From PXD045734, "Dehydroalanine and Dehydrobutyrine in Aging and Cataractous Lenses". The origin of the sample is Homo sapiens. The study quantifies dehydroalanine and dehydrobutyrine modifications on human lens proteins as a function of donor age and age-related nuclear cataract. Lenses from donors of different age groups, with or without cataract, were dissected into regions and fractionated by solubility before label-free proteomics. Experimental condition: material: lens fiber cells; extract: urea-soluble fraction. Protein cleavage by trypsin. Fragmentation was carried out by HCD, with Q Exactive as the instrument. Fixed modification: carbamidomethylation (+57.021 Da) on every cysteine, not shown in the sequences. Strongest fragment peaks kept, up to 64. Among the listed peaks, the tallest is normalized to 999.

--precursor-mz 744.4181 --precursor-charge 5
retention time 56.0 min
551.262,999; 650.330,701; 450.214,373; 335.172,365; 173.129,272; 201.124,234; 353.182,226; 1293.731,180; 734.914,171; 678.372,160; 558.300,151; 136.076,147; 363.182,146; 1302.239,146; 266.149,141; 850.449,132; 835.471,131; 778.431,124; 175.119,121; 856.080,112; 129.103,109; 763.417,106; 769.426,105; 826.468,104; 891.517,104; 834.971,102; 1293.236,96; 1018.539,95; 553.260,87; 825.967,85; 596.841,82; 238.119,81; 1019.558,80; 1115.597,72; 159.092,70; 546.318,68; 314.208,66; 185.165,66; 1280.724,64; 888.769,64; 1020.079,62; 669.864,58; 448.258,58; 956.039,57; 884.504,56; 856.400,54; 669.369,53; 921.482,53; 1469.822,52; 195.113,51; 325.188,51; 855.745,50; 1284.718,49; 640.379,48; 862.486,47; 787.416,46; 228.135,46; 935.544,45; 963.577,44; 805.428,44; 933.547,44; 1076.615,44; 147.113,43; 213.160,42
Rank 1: HKKN(+0.98)LLEVQTYISILQQIIHTTPPASIVTSGMR
Estimated confidence: moderate
Competing matches: HKKNLLEVQ(+0.98)TYISILQQIIHTTPPASIVTSGMR - very weak
Peak labels, taking the likeliest candidate:
y5 551.262
y6 650.330
y4 450.214
internal IS-CO 173.129
internal IS 201.124
internal PPAS 353.182
b22-NH3++ 1293.731
b12++ 734.914
b11++ 678.372
y11++ 558.300
imm(Y) 136.076
y3 363.182
b22++ 1302.239
internal PPA 266.149
y8 850.449
b14++ M+1 835.471
b13++ 778.431
y1 175.119
y7 763.417
b13-H2O++ 769.426
b14-NH3++ 826.468
b15++ 891.517
b14++ 834.971
b22-H2O++ 1293.236
y10 1018.539
b14-H2O++ 825.967
b10++ 596.841
y11 1115.597
b9++ 546.318
internal ISI 314.208
internal IV-CO 185.165
b11-NH3++ 669.864
b11-H2O++ 669.369
y9 921.482
b26-NH3++ 1469.822
internal PP 195.113
internal VQ 228.135
b8 963.577
internal IV 213.160